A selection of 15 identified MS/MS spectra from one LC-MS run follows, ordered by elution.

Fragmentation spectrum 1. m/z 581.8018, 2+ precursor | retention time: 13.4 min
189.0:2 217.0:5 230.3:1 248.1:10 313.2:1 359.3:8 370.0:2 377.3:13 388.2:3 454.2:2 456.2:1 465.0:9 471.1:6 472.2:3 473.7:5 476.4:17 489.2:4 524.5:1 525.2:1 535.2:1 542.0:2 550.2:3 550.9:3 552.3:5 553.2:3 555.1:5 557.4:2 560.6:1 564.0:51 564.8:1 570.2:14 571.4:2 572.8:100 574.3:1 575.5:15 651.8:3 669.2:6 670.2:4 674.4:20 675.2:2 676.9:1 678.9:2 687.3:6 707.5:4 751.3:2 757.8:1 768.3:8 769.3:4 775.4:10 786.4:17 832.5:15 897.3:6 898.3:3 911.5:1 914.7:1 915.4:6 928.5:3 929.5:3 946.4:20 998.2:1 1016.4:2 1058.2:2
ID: DTNGTVVVETK (confident, 99%)
PTMs: none
Error: +1.1 ppm
Protein match: Clostridial hydrophobic W (FXB42_07820, A0A5D0WNU2)
Labelled peaks: 217.0: b2; 248.1: y2; 377.3: y3; 388.2: b4; 465.0: y9-H2O++; 471.1: b5-H2O; 473.7: y9++; 476.4: y4; 489.2: b5; 570.2: b6-H2O; 572.8: precursor-H2O++; 575.5: y5; 669.2: b7-H2O; 674.4: y6; 687.3: b7; 768.3: b8-H2O; 769.3: b8-H2O isotope; 775.4: y7; 786.4: b8; 832.5: y8; 915.4: b9; 928.5: y9-H2O; 946.4: y9

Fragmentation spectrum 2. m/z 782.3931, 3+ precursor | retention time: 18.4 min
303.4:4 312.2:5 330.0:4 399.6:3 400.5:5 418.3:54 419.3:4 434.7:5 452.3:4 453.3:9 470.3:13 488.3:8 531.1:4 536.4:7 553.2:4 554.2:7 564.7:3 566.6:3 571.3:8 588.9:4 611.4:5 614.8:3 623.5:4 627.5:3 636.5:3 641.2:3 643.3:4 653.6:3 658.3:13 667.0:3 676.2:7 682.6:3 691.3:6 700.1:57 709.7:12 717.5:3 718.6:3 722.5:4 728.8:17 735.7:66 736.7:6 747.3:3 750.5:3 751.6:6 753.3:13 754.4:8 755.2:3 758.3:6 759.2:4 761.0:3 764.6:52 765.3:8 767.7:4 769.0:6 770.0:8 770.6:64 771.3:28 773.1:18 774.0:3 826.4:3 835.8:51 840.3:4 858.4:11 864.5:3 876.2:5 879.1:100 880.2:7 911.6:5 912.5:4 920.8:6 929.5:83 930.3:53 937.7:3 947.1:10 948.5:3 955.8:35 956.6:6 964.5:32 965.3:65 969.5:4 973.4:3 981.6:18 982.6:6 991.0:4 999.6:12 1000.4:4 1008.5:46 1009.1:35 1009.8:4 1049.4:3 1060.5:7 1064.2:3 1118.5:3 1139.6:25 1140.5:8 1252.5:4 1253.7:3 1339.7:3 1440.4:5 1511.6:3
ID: GSGQSATSISAPQLSGKPSADPSSK (fairly confident, 90%)
PTMs: none
Error: +2.9 ppm
Labelled peaks: 312.2: b4-H2O; 418.3: y4; 419.3: y4 isotope; 470.3: b6-H2O; 488.3: b6; 571.3: b7-H2O; 658.3: b8-H2O; 676.2: b8; 700.1: y14++; 709.7: y22-H2O+++ or y22-NH3+++; 735.7: y15++; 835.8: y17++; 858.4: b10-H2O; 879.1: y18++; 929.5: y19++; 964.5: b21++; 965.3: y20++; 973.4: y10; 999.6: y21-H2O++; 1008.5: y21++; 1060.5: y11

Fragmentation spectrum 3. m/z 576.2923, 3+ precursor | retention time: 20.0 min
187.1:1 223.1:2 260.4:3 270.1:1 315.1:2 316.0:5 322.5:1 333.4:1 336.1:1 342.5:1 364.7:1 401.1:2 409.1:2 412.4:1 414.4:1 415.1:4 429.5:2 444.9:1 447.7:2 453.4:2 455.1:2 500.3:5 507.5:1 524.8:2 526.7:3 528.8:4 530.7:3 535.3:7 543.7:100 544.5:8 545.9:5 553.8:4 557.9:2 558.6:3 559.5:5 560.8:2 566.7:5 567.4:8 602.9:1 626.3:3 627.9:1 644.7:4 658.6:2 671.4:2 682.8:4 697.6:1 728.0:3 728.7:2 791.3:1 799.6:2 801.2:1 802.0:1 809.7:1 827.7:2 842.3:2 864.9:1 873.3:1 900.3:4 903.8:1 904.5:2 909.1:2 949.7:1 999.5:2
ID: QAIDGDTAQVGPQIGEK (fairly confident, 90%)
PTMs: none
Error: +1.0 ppm
Labelled peaks: 316.0: y3-NH3; 500.3: b10++; 528.8: b11++; 671.4: y6; 900.3: b9

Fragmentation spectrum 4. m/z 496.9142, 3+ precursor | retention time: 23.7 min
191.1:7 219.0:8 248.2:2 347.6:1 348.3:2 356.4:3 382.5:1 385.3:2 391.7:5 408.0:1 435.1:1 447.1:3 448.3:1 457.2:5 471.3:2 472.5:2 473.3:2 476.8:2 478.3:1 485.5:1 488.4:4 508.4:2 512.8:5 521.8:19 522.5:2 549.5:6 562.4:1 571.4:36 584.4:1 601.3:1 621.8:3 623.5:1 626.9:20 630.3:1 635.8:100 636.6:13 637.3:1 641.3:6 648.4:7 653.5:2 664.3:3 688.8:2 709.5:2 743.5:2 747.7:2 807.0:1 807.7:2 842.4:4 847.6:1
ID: AFEVEMAHSQALR (confident, 99%)
PTMs: none
Error: +1.1 ppm
Protein match: Ig domain-containing protein (FXB42_07885, A0A5D0WN88)
Labelled peaks: 191.1: a2; 219.0: b2; 356.4: y6++; 391.7: y7++; 447.1: b4; 457.2: y8++; 512.8: y9-H2O++; 521.8: y9++; 571.4: y10++; 626.9: y11-H2O++; 635.8: y11++

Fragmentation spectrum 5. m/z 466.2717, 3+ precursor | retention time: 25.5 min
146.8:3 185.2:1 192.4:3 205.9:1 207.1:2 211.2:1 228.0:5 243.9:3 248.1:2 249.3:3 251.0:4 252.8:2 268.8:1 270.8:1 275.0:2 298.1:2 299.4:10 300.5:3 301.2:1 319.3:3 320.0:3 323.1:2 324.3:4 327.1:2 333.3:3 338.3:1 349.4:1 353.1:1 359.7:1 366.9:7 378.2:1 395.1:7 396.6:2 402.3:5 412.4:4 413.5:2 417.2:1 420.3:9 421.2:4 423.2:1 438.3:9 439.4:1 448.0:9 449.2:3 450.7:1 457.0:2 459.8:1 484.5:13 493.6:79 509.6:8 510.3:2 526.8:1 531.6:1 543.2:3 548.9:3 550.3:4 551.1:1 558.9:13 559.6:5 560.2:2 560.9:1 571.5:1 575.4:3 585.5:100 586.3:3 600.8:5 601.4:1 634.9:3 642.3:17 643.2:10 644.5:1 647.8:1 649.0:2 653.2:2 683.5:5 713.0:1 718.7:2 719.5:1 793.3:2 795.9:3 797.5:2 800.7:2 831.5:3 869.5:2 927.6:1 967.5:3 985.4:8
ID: INAIPGLSC(+57.02)VKPK (confident, 99%)
PTMs: carbamidomethylation on C9
Error: +1.8 ppm
Protein match: alanine transaminase (alaA, A0A1F2PNF0)
Labelled peaks: 299.4: b3; 412.4: b4; 484.5: y9-H2O++; 493.6: y9++; 509.6: b5; 585.5: y11++; 642.3: y12++; 718.7: y6; 831.5: y7

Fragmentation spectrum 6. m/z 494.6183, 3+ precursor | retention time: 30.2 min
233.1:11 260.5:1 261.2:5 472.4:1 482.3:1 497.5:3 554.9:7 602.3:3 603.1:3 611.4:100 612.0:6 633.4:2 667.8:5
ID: FILDNQSYLIKK (fairly confident, 90%)
PTMs: none
Error: +2.8 ppm
Protein match: Pyruvate:ferredoxin oxidoreductase (nifJ, A0A1F2PLS7)
Labelled peaks: 233.1: a2; 261.2: b2; 497.5: y8++; 554.9: y9++; 602.3: y10-H2O++; 611.4: y10++; 667.8: y11++

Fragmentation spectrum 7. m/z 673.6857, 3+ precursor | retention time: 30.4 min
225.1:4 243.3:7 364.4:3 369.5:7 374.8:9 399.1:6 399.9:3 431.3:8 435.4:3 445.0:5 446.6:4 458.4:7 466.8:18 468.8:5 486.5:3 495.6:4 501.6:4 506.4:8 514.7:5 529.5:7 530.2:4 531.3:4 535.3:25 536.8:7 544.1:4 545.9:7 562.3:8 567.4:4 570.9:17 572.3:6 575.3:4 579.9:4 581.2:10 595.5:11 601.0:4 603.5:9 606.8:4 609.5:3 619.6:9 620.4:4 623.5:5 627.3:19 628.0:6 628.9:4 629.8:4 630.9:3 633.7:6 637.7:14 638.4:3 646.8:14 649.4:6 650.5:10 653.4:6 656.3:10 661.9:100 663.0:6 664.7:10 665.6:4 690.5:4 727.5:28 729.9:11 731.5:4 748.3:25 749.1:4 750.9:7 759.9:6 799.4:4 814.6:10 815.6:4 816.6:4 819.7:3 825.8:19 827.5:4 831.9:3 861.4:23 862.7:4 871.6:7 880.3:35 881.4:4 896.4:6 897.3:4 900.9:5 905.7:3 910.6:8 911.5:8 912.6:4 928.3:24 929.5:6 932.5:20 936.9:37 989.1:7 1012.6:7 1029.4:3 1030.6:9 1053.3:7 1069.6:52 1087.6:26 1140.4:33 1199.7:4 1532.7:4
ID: NKDFSGVIAGTDSPELQLK (confident, 99%)
PTMs: none
Error: +1.6 ppm
Protein match: Copper amine oxidase-like N-terminal domain-containing protein (CLNEO_01590, A0A136WHZ4)
Labelled peaks: 225.1: b2-H2O; 374.8: b7++; 466.8: b9++; 535.3: y10-H2O++; 545.9: b11++; 570.9: y11-H2O++; 579.9: y11++; 603.5: b12++; 627.3: y12-H2O++; 646.8: b13++; 649.4: b6; 727.5: y6; 748.3: b7; 749.1: b7 isotope; 759.9: b15++; 814.6: y7; 815.6: y7 isotope; 861.4: b8; 880.3: b17++; 928.3: b18-H2O++; 929.5: y8; 932.5: b9; 936.9: b18++; 1030.6: y9; 1087.6: y10

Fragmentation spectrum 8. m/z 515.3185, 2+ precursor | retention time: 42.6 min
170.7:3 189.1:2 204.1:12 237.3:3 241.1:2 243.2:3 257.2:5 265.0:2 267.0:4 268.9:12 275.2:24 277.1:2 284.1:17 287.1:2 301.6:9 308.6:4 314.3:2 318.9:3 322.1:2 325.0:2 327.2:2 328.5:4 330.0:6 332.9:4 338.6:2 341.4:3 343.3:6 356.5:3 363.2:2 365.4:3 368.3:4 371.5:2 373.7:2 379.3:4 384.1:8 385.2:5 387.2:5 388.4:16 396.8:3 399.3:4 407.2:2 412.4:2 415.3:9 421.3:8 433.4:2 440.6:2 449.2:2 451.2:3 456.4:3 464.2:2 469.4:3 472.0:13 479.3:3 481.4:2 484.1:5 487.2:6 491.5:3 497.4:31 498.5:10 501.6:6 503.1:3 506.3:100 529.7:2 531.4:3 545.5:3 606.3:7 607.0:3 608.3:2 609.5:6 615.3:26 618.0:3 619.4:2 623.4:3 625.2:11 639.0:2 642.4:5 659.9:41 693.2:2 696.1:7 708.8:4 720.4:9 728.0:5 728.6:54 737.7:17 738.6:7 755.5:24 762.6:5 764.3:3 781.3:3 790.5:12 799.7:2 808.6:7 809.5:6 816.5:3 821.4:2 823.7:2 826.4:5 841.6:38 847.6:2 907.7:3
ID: STLLNLLAGK (confident, 99%)
PTMs: none
Error: -0.5 ppm
Labelled peaks: 189.1: b2; 204.1: y2; 257.2: y3-H2O; 275.2: y3; 284.1: b3-H2O; 388.4: y4; 415.3: b4; 421.3: y8++; 472.0: y9++; 506.3: precursor-H2O++; 615.3: y6; 642.4: b6; 728.6: y7; 755.5: b7; 826.4: b8; 841.6: y8

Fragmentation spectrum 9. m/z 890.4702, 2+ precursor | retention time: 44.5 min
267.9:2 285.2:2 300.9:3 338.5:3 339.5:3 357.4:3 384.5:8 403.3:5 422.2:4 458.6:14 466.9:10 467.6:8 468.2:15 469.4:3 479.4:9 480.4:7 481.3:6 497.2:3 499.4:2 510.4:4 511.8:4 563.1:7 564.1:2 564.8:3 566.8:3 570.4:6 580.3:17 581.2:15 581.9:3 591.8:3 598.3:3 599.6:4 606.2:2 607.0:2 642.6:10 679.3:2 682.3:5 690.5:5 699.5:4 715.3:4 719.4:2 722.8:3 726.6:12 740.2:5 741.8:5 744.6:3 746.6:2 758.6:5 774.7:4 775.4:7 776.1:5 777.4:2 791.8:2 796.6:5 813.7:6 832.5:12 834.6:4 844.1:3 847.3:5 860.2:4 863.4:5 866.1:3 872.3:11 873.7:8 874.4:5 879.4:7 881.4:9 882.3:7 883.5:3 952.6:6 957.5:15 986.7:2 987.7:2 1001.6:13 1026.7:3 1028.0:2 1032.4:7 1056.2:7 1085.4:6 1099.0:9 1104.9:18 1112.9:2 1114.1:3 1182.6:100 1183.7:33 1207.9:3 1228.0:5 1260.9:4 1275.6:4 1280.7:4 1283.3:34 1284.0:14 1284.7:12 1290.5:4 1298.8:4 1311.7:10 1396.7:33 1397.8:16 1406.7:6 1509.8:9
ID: VNGIITPGAYLDYLDR (confident, 99%)
PTMs: none
Error: +3.1 ppm
Labelled peaks: 384.5: b4; 403.3: y3; 479.4: b5-H2O; 497.2: b5; 570.4: a6; 580.3: b6-H2O; 598.3: b6; 642.6: y11++; 777.4: y6-NH3; 881.4: precursor-H2O++; 957.5: y7; 986.7: b10; 1085.4: y9; 1182.6: y10; 1183.7: y10 isotope; 1283.3: y11; 1396.7: y12; 1397.8: y12 isotope; 1509.8: y13

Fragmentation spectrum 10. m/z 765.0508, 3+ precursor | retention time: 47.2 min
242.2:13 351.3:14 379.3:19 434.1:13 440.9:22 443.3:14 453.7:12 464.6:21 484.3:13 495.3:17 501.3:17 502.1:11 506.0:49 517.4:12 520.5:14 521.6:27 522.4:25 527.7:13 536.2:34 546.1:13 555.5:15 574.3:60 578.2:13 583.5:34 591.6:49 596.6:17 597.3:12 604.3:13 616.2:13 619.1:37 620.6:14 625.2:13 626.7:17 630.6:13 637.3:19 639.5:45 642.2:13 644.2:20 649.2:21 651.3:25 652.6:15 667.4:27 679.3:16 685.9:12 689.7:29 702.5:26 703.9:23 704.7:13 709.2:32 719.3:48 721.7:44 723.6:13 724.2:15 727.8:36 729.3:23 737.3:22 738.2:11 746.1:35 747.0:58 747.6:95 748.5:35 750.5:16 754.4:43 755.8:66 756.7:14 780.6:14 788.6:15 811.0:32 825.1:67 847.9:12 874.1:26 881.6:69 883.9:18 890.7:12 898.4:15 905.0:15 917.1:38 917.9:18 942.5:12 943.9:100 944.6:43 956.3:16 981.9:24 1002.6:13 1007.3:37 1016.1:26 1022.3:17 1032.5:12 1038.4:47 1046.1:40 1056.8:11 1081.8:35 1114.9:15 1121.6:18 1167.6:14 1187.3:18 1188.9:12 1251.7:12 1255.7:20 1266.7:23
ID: VYGPDGGQM(+15.99)VTASADALIAEIAK (fairly confident, 90%)
PTMs: oxidation on M9
Error: -0.1 ppm
Labelled peaks: 637.3: y13++; 644.2: y6; 881.6: y18++; 981.9: b20++; 1016.1: y21++; 1038.4: b21++; 1121.6: b11

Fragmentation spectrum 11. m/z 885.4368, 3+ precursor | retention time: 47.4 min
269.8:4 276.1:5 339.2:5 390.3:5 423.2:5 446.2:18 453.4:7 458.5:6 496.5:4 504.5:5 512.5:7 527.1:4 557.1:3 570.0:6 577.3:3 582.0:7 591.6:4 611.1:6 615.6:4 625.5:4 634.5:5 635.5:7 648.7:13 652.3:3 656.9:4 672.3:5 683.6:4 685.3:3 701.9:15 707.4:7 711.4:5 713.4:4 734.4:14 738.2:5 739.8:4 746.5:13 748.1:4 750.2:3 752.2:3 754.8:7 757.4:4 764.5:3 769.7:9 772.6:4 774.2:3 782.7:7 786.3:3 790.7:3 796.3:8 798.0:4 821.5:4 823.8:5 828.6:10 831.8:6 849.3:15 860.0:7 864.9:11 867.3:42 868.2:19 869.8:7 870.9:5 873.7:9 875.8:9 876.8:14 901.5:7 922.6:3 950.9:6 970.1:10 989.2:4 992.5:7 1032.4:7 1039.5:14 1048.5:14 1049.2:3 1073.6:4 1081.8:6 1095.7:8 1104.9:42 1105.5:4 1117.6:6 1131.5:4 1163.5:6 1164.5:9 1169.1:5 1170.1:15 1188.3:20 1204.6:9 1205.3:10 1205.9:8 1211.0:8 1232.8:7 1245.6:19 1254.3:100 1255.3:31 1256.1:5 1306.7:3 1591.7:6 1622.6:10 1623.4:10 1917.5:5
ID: TNYLQQGLDAGTSAAMC(+57.02)AEIIEAVK (fairly confident, 90%)
PTMs: carbamidomethylation on C17
Error: +6.0 ppm
Protein match: CO-methylating acetyl-CoA synthase (cdhC, A0A5D0WUM4)
Labelled peaks: 446.2: y4; 672.3: y6; 701.9: b14-H2O++; 746.5: b15++; 1032.4: y9; 1039.5: b20-H2O++; 1048.5: b20++; 1104.9: b21++; 1163.5: y10; 1205.3: b23++; 1245.6: b24-H2O++ or b12-NH3; 1254.3: b24++; 1622.6: b16; 1623.4: b16 isotope

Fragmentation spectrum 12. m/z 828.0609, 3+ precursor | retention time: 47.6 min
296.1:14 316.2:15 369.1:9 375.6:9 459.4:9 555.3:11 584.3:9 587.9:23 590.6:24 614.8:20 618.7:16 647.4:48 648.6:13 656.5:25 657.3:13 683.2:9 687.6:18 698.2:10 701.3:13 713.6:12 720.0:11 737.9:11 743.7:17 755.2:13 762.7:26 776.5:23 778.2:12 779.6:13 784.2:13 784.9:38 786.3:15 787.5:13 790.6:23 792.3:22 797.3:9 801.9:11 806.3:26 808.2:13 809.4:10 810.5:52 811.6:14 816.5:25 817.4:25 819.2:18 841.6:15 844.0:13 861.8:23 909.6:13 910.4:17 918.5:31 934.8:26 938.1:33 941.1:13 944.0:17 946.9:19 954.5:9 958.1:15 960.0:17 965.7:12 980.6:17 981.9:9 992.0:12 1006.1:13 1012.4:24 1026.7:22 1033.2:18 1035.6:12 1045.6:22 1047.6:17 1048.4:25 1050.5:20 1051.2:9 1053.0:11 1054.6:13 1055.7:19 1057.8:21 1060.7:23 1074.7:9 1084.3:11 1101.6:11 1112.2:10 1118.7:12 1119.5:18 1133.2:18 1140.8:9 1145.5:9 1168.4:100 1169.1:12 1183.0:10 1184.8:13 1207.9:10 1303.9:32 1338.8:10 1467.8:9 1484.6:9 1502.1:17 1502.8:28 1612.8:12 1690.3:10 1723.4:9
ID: GPAWANSLFEDNAEYGLGMAAAVK (fairly confident, 90%)
PTMs: none
Error: -1.0 ppm
Protein match: Pyruvate:ferredoxin oxidoreductase (nifJ_3, A0A136WEC6)
Labelled peaks: 459.4: y5; 590.6: y6; 647.4: y7; 648.6: y7 isotope; 687.6: b13++; 797.3: b8; 817.4: y9; 909.6: b17-H2O++; 918.5: b17++; 938.1: b18-H2O++; 946.9: b18++; 980.6: y10; 1048.4: b20++; 1055.7: b10-H2O; 1074.7: b21-H2O++; 1168.4: b23++; 1502.8: b14

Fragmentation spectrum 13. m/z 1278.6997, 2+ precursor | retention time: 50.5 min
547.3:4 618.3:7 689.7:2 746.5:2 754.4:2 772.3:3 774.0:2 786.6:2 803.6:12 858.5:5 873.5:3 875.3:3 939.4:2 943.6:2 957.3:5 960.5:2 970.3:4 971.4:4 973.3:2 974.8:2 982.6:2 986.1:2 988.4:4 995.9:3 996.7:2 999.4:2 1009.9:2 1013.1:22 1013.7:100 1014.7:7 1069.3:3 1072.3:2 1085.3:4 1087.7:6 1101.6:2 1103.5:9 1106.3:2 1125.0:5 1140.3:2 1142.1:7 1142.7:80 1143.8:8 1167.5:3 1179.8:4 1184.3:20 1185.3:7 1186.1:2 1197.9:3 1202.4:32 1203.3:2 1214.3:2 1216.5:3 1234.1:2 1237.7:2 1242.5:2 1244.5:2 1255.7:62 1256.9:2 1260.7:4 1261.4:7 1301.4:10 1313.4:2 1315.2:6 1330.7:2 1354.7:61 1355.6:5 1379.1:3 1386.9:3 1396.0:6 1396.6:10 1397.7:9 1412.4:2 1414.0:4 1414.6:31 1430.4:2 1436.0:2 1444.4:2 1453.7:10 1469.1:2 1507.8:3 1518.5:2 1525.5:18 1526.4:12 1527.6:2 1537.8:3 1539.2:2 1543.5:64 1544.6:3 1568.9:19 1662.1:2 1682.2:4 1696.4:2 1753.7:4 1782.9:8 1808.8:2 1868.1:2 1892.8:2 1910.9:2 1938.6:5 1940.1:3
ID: VVEGFNQTLDVVIEPINAASATLR (fairly confident, 90%)
PTMs: none
Error: +9.9 ppm
Labelled peaks: 547.3: y5; 803.6: y8; 875.3: b8; 970.3: b9-H2O; 971.4: b9-NH3; 988.4: b9; 1013.1: y19++; 1013.7: y10; 1014.7: y10 isotope; 1085.3: b10-H2O; 1103.5: b10; 1142.7: y11; 1143.8: y11 isotope; 1184.3: b11-H2O; 1185.3: b11-H2O isotope; 1202.4: b11; 1203.3: b11 isotope; 1255.7: y12; 1256.9: y12 isotope; 1301.4: b12; 1354.7: y13; 1355.6: y13 isotope; 1396.6: b13-H2O; 1414.6: b13; 1453.7: y14; 1525.5: b14-H2O; 1526.4: b14-H2O isotope; 1543.5: b14; 1544.6: b14 isotope; 1568.9: y15; 1753.7: b16; 1782.9: y17

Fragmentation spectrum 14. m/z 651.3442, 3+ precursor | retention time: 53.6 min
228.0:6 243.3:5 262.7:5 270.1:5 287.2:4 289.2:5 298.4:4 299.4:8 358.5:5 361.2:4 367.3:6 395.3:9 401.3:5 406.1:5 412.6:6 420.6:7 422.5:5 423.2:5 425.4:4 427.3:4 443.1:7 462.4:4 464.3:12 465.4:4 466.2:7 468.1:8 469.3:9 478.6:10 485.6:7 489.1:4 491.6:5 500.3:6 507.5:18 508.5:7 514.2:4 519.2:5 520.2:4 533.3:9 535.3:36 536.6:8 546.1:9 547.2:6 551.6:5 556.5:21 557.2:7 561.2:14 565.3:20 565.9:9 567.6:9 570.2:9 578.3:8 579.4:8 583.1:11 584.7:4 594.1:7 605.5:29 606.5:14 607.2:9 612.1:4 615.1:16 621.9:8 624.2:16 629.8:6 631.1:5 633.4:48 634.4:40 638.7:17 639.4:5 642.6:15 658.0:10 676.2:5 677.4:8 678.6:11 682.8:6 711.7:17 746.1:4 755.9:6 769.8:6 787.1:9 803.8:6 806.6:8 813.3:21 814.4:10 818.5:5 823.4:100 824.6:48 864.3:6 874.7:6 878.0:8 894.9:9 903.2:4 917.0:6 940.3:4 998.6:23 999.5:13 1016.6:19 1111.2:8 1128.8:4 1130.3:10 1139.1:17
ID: MATILQGVDSIFDVDTVK (confident, 99%)
PTMs: none
Error: +6.9 ppm
Protein match: Alanine--tRNA ligase (alaS_1, A0A136WHM0)
Labelled peaks: 462.4: y4; 556.5: b11-H2O++; 561.2: y5; 565.3: b11++; 570.2: y10++; 676.2: y6; 711.7: y13++; 823.4: y7; 824.6: y7 isotope; 1016.6: b10

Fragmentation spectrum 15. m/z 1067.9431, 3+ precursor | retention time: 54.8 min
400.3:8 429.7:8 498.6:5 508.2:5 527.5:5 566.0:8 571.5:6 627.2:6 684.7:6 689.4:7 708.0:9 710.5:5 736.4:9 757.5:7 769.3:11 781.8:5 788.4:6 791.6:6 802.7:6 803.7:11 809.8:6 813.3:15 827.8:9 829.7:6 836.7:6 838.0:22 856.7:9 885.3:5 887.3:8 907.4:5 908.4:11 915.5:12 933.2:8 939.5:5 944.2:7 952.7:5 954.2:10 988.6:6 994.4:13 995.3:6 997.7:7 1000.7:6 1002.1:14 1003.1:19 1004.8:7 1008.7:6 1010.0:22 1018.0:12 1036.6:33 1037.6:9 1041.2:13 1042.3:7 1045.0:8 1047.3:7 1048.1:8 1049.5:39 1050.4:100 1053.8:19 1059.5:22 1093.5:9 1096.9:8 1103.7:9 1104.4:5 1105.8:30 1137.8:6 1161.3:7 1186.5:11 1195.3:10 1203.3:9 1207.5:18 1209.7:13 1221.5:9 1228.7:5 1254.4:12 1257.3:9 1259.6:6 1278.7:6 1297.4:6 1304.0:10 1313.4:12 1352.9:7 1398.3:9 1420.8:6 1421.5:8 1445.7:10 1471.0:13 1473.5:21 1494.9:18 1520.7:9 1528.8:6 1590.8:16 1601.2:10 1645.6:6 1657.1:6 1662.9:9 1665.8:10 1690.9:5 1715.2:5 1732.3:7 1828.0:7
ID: LALGELSEPVVLPAEGDIIGNNLVVIQSTIK (fairly confident, 90%)
PTMs: none
Error: +5.2 ppm
Labelled peaks: 689.4: y6; 813.3: b8; 1000.7: y9; 1045.0: b21++; 1195.3: y23++; 1207.5: b24++; 1228.7: y11; 1257.3: b25++; 1259.6: y24++; 1421.5: b28++; 1494.9: y14-NH3; 1690.9: b17

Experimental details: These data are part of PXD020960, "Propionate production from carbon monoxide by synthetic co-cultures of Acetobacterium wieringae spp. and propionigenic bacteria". The study's record names Acetobacterium wieringae and Anaerotignum neopropionicum DSM 3847. The sample: strain: Acetobacterium wieringae strain JM + Anaerotignum neopropionicum DSM 3847; material: cell pellet; treatment: carbon monoxide with 20 mM acetate; medium: basal medium with 1 mM formate, 0.1 g/L yeast extract, 20 mM acetate, CO/N2/CO2 (50:30:20) headspace; time: day 4; extract: SDS lysate, in-gel trypsin digest; fraction: gel slice 1. The protease used was trypsin. Setup: LTQ Orbitrap, CID. Fragment m/z values are accurate only to about 0.5.